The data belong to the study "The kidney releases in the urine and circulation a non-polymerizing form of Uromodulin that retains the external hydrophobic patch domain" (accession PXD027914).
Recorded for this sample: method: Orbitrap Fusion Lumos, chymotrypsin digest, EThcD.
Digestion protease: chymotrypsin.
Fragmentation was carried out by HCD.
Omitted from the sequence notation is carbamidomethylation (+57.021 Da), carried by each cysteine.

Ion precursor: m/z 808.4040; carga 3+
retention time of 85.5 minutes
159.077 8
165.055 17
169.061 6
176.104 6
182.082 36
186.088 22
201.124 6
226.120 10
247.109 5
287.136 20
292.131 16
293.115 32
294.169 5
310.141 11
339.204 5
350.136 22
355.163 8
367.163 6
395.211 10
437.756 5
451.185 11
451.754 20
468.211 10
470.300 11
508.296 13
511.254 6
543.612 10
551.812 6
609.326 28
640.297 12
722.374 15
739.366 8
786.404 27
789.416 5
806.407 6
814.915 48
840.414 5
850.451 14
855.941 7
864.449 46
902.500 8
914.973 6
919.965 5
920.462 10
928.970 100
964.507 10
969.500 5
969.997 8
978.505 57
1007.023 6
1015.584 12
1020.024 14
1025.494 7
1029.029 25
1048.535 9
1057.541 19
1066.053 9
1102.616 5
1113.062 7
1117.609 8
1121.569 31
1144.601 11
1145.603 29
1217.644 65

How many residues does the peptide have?
22 residues.

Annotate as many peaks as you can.
182.082 -> y1 | 310.141 -> y2 | 367.163 -> y3 | 468.211 -> y4 | 294.169 -> b2 | 789.416 -> b7 | 395.211 -> b7^2 | 902.500 -> b8 | 451.754 -> b8^2 | 1015.584 -> b9 | 508.296 -> b9^2 | 1102.616 -> b10 | 551.812 -> b10^2 | 1217.644 -> b11 | 609.326 -> b11^2 | 722.374 -> b13^2 | 786.404 -> b14^2 | 814.915 -> b15^2 | 864.449 -> b16^2 | 928.970 -> b17^2 | 978.505 -> b18^2 | 1029.029 -> b19^2 | 1057.541 -> b20^2 | 1121.569 -> b21^2 | 292.131 -> y2-H2O | 293.115 -> y2-NH3 | 350.136 -> y3-NH3 | 451.185 -> y4-NH3 | 806.407 -> b15-NH3^2 | 855.941 -> b16-NH3^2 | 919.965 -> b17-H2O^2 | 920.462 -> b17-NH3^2 | 969.500 -> b18-H2O^2 | 969.997 -> b18-NH3^2 | 1020.024 -> b19-H2O^2 | 1048.535 -> b20-H2O^2 | 1113.062 -> b21-NH3^2 | 159.077 -> TG internal | 186.088 -> QG internal | 201.124 -> LS internal | 287.136 -> TGQ internal | 355.163 -> PEQ internal | 511.254 -> PEQGV internal | 640.297 -> PEQGVE internal

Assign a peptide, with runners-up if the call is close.
HRQGPVNLLSDPEQGVEVTGQY (confidence 99%)

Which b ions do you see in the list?
b2, b7, b8, b9, b10, b11, b13, b14, b15, b16, b17, b18, b19, b20 and b21.

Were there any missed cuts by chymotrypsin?
Yes, 2; the enzyme did not cut after L8 and L9.

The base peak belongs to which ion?
The signal at m/z 928.970 corresponds to b17^2, namely the first 17 residues (HRQGPVNLLSDPEQGVE), charge 2+.

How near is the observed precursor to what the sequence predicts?
m/z calculated: 808.4032. Resulting error: +1.0 ppm.